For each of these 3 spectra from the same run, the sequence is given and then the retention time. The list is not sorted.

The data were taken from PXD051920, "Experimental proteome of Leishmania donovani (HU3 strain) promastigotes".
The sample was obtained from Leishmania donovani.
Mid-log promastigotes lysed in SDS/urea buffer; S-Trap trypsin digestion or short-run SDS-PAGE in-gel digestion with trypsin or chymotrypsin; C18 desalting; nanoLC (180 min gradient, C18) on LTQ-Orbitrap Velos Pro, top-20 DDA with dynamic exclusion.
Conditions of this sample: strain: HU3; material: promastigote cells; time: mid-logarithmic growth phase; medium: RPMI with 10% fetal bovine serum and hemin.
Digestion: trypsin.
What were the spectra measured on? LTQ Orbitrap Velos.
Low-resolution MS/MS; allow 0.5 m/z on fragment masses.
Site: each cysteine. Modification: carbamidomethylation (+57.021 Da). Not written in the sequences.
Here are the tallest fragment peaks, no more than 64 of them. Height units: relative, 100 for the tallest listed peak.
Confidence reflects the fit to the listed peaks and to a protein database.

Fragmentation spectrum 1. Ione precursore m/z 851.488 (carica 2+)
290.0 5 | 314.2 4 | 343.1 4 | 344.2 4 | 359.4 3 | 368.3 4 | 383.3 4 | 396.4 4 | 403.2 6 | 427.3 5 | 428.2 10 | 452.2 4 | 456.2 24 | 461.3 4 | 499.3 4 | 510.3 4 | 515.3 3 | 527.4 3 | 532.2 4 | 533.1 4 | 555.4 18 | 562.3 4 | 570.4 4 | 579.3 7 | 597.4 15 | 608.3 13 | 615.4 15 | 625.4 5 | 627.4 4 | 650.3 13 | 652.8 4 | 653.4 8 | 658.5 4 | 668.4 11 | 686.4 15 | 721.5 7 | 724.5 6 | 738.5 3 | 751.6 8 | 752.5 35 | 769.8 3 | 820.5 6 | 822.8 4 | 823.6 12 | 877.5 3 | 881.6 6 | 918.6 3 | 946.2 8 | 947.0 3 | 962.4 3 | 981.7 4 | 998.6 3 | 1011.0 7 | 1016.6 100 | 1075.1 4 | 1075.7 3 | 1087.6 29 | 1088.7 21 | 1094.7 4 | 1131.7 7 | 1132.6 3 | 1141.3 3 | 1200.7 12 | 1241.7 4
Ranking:
1. ALESTLAPVVIFATNR [0.99]
Peak annotations:
  461.3 y4
  608.3 y5
  721.5 y6
  820.5 y7
  1016.6 y9
  1087.6 y10
  1200.7 y11
  314.2 b3
  615.4 b6
  686.4 b7
  981.7 b10
  1094.7 b11
  1241.7 b12
  998.6 y9-H2O
  383.3 b4-H2O
  597.4 b6-H2O
  668.4 b7-H2O
  658.5 a7
  1088.7 y10 isotope
Elution time: 163.5 minutes

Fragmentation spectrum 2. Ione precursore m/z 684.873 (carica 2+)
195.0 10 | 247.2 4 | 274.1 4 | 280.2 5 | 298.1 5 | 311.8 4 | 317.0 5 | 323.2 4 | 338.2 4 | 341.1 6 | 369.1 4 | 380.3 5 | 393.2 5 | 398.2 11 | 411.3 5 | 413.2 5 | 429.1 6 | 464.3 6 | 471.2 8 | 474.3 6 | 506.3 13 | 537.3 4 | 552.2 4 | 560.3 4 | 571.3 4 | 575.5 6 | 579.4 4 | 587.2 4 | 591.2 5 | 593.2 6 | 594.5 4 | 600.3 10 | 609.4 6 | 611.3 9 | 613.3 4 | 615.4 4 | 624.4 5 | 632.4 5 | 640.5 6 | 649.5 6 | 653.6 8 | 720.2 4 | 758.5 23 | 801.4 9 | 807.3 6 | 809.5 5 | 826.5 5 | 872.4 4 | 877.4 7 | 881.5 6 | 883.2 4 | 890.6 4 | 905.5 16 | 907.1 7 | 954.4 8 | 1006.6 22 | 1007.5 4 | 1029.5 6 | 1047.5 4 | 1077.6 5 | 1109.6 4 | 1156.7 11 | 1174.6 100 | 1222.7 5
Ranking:
1. GHPATFSPSQVIK [0.99]
Peak annotations:
  758.5 y7
  905.5 y8
  1006.6 y9
  1077.6 y10
  1174.6 y11
  195.0 b2
  464.3 b5
  611.3 b6
  398.2 b8^2+
  1109.6 b11
  1222.7 b12
  1156.7 y11-H2O
  274.1 b3-H2O
  593.2 b6-H2O
  1007.5 y9 isotope
Elution time: 79.1 minutes

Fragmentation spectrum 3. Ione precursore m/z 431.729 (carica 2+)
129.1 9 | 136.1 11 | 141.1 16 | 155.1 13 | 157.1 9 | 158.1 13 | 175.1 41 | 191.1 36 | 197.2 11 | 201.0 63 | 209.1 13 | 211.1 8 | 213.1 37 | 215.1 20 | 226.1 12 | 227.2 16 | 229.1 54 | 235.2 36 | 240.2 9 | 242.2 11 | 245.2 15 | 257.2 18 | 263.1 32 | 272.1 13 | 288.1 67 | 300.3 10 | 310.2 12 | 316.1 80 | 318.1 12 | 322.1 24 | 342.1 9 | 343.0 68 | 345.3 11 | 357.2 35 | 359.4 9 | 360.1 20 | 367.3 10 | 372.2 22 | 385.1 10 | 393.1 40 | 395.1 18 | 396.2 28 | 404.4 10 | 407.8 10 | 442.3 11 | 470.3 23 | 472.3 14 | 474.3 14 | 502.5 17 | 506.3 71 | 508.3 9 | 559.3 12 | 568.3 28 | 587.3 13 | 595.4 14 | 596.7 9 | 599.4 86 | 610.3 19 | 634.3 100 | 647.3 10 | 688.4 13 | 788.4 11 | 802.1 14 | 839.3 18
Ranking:
1. DIQLAM[+15.9949]R [0.99]
Peak annotations:
  175.1 y1
  322.1 y2
  393.1 y3
  506.3 y4
  634.3 y5
  229.1 b2
  357.2 b3
  470.3 b4
  688.4 b6
  157.1 y1-H2O
  211.1 b2-H2O
  201.0 a2
Elution time: 49.6 minutes